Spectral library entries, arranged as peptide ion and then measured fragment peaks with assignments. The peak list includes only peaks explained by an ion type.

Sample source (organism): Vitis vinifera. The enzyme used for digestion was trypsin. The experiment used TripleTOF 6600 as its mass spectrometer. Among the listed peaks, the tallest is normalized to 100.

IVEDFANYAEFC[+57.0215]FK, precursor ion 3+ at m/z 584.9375
120.083;12 [imm(F)],136.074;100 [imm(Y)],294.187;2 [y2]
342.193;12 [b3],454.216;12 [y3],601.272;32 [y4]
730.320;12 [y5],789.365;12 [b7],801.337;12 [y6]
Probability: 99%

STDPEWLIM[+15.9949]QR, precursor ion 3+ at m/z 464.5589
159.089;67 [imm(W)],303.187;19 [y2],330.166;3 [y5-NH3++]
401.169;3 [b4],450.214;35 [y3],499.297;19 [y4-CH4SO]
528.204;19 [int(DPEW)],563.294;100 [y4],676.375;35 [y5]
716.277;51 [b6],829.365;3 [b7],862.438;19 [y6]
Probability: 99%